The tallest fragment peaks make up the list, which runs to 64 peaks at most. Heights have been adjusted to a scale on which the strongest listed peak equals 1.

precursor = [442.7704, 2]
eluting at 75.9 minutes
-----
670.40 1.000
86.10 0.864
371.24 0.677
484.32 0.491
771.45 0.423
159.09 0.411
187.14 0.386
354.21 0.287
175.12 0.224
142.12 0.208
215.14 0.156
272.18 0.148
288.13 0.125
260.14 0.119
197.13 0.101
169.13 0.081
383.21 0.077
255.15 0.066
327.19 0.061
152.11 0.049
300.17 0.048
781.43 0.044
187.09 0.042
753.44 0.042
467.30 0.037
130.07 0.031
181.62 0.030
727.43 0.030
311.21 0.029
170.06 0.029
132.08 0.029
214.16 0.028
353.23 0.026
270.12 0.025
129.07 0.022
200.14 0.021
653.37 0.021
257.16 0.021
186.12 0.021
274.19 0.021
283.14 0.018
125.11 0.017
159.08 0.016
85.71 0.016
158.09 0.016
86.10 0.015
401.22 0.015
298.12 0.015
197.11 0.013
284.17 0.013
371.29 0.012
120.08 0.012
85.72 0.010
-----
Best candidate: LWTLVPR
P(correct): 0.99
PTMs: none; Calculated monoisotopic mass: 883.5280 Da; Precursor mass error: -1.9 ppm; Matched intensity: 72%; Bonds covered: 6 of 6; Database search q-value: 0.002; Order not shown by the fragments: none
Assigned peaks:
imm(L/I): 86.10
y1-NH3: 158.09
imm(W): 159.09
int. VP-CO: 169.13
y1: 175.12
int. TL-CO: 187.14
int. VP: 197.13
int. TL: 215.14
y2-NH3: 255.15
int. WT-CO: 260.14
int. WT-H2O: 270.12
y2: 272.18
int. WT: 288.13
b2: 300.17
y3-H2O: 353.23
y3-NH3: 354.21
y3: 371.24
b3-H2O: 383.21
b3: 401.22
y4-NH3: 467.30
y4: 484.32
y6-H2O: 753.44
y6: 771.45

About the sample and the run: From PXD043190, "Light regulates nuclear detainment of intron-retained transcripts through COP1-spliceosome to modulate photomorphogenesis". Taxon: Arabidopsis thaliana. Sample conditions: genotype: DCS2 overexpression (YFP tag); treatment: immunoprecipitation bait DCS2 (YFP tag). Proteins were subjected to digestion with trypsin. For these measurements the instrument was Orbitrap Fusion and fragmentation was done by HCD.